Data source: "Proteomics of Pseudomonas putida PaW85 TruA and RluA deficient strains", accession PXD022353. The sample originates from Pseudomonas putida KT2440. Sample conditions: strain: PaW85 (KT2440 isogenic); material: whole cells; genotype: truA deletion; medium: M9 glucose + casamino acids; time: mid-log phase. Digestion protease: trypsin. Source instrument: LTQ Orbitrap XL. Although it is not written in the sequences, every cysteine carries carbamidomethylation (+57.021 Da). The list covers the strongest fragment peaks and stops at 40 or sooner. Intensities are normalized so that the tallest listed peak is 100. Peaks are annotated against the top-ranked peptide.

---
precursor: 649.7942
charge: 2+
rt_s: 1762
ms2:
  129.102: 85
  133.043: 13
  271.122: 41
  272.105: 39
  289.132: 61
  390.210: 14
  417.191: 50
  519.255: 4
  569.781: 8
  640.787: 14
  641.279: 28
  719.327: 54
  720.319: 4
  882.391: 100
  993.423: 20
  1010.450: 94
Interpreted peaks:
m/z 133.043: a1+
m/z 271.122: b2-H2O+
m/z 272.105: b2-NH3+
m/z 289.132: b2+
m/z 390.210: y4+
m/z 417.191: b3+
m/z 519.255: y5+
m/z 569.781: y10++
m/z 640.787: parent-H2O++
m/z 641.279: parent-NH3++
m/z 719.327: y7+
m/z 882.391: y8+
m/z 993.423: y9-NH3+
m/z 1010.450: y9+
Assignment: CKQYAEESGAR, 99%
Modifications: only the fixed ones | Explained intensity: 86% | Protein match: Ornithine carbamoyltransferase, catabolic (arcB, Q88P53) | Residues: 202-212 | Neutral mass: 1297.574 Da